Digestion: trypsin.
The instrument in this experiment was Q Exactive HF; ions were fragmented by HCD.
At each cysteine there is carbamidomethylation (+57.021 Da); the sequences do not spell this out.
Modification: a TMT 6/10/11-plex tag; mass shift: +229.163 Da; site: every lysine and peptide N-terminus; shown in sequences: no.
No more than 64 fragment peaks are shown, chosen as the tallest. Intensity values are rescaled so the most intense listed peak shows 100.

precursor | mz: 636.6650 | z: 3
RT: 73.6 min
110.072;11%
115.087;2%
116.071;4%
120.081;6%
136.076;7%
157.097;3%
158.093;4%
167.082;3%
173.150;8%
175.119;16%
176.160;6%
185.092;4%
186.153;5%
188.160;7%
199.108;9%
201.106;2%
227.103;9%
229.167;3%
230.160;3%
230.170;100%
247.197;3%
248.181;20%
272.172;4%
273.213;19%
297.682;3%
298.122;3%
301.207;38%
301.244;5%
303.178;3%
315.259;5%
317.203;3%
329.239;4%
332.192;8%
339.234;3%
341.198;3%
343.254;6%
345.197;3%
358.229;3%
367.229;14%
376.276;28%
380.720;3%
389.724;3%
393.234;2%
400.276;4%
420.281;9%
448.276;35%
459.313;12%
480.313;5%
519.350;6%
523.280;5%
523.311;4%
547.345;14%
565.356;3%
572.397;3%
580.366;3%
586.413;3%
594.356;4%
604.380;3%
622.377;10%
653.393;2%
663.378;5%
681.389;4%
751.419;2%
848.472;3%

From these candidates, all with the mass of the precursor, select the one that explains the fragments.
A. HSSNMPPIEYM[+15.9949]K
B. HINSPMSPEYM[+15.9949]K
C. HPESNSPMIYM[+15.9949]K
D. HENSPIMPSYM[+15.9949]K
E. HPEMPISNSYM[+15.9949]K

Which one? B, HINSPMSPEYM[+15.9949]K.

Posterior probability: 0.85
Close rivals: HINSPM[+15.9949]SPEYMK, 0.15
Assigned peaks under the best match:
110.072 → imm H
136.076 → imm Y
230.170 → whole tag
297.682 → b3++
332.192 → b4-H2O++
339.234 → a1+
341.198 → b4++
367.229 → b1+
376.276 → y1+
380.720 → b5-H2O++
389.724 → b5++
459.313 → y2-CH4SO+
480.313 → b2+
523.311 → y2+
594.356 → b3+
622.377 → y3-CH4SO+
653.393 → a4+
663.378 → b4-H2O+
681.389 → b4+
751.419 → y4-CH4SO+
848.472 → y5-CH4SO+